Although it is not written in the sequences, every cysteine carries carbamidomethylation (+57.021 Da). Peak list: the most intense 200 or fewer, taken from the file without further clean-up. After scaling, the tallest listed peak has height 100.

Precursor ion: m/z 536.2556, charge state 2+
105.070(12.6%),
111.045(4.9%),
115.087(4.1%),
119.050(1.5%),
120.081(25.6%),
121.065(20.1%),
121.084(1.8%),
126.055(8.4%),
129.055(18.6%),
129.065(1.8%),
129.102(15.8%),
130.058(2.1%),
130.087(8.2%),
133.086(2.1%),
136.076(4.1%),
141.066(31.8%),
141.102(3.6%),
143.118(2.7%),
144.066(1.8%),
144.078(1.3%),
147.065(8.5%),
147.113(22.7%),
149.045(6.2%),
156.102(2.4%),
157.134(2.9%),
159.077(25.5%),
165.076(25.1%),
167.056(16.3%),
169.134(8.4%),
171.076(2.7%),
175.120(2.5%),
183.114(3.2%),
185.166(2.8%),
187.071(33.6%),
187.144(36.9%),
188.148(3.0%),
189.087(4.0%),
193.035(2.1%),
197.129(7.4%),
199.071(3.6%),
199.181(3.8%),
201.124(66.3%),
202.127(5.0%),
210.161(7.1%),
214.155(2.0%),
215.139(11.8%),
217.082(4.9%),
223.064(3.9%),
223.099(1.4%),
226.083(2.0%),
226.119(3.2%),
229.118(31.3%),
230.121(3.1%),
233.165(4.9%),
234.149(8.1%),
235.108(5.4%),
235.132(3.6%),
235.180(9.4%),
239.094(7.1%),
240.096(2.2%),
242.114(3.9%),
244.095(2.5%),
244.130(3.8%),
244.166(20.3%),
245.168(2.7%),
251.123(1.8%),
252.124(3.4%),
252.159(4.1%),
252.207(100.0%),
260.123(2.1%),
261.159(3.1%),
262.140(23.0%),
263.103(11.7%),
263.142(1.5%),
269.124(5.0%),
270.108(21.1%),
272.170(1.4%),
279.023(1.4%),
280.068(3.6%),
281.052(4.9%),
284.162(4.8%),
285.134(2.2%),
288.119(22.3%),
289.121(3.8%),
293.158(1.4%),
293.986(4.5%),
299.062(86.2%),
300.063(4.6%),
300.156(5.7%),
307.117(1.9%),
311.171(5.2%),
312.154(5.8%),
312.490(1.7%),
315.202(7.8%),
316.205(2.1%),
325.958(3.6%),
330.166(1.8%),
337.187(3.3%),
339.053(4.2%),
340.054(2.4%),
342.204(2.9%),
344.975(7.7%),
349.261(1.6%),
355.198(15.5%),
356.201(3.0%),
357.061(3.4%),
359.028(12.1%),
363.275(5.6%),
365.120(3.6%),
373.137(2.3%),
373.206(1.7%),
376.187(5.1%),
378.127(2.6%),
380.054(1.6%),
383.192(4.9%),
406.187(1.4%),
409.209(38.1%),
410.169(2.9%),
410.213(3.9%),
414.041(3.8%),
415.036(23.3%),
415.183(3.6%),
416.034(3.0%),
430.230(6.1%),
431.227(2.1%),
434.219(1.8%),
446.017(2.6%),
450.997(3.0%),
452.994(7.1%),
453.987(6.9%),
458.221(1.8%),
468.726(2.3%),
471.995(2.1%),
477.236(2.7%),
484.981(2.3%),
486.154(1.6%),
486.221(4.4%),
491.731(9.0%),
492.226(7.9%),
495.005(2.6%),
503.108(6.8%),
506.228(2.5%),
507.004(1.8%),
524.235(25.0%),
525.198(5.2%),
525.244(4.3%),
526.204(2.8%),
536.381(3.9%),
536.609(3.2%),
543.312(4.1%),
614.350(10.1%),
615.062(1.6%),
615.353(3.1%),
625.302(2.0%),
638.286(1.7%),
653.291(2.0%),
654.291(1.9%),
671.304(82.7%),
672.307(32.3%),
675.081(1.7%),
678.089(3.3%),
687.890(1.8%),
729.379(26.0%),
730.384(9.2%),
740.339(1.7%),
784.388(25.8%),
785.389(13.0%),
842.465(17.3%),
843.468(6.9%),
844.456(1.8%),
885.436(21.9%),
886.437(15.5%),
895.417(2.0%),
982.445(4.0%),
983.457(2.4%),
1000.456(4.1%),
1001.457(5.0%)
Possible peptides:
- ADTLFDFDK, 99%
PTMs: none
Formula: C49H70N10O17
Monoisotopic mass: 1070.4920 Da
Precursor mass error: +4.3 ppm
Bonds covered: 8 of 8
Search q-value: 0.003
Protein: OmpA family protein (C7S16_1638, A0AAW9CX88)
Organism: Burkholderia thailandensis
Peptide ends: one end was not made by the enzyme
Assigned peaks:
- 120.081: Imm-F
- 121.084: Imm-F isotope
- 129.102: y1-H2O
- 130.087: y1-NH3
- 147.113: y1
- 159.077: a2
- 187.071: b2
- 244.130: y2-H2O
- 260.123: a3
- 262.140: y2
- 263.142: y2 isotope
- 270.108: b3-H2O
- 288.119: b3
- 289.121: b3 isotope
- 312.154: int DTL-H2O
- 330.166: int DTL
- 376.187: int LFD
- 378.127: int DFD
- 383.192: b4-H2O
- 409.209: y3
- 410.169: int FDF
- 410.213: y3 isotope
- 434.219: y7-H2O++
- 477.236: int DTLF
- 491.731: y8-H2O++
- 492.226: y8-NH3++
- 506.228: y4-H2O
- 524.235: y4
- 525.198: int FDFD
- 526.204: int FDFD isotope
- 653.291: y5-H2O
- 671.304: y5
- 672.307: y5 isotope
- 784.388: y6
- 785.389: y6 isotope
- 885.436: y7
- 886.437: y7 isotope
- 982.445: y8-H2O
- 983.457: y8-H2O isotope
- 1000.456: y8
- 1001.457: y8 isotope

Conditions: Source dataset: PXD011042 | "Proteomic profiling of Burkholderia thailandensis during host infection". Species in the dataset: Homo sapiens and Burkholderia thailandensis. Sample details: extract: total lysate (input); fraction: gel band 10. Protease used: trypsin. The mass spectrometer used for acquisition was Q Exactive.